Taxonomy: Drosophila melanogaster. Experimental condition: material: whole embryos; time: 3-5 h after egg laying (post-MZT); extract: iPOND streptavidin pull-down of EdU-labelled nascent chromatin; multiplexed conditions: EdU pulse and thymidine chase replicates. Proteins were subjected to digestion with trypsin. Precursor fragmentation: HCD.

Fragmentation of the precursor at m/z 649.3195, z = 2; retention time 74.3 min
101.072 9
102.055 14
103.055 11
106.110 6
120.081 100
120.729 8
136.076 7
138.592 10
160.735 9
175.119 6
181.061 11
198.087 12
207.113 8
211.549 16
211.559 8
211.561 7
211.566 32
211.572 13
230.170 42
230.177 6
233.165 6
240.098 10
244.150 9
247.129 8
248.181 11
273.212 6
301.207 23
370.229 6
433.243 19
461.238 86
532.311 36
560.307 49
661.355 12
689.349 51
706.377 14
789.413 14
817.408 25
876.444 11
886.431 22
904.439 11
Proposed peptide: [TMT6plex]-AC[Carbamidomethyl]VEQSFID
Match confidence: 0.99
Could also be: nothing close
PTMs: a TMT 6/10/11-plex tag on the N-terminus and carbamidomethylation on C2; Molecular formula: C53[13C]4H89N12[15N]O19S; Precursor error: +1.7 ppm; Matched intensity: 70%; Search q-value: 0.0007; Measured neutral mass: 1296.624 Da; Order taken from the database: I8-D9
Peak labels:
101.07 Imm-Q
102.06 Imm-E
120.08 Imm-F
230.17 tag ion
247.13 y(2)
273.21 a(1)
301.21 b(1)
433.24 a(2)
461.24 b(2)
532.31 a(3)
560.31 b(3)
661.36 a(4)
689.35 b(4)
789.41 a(5)
817.41 b(5)
876.44 a(6)
886.43 b(6)-H2O
904.44 b(6)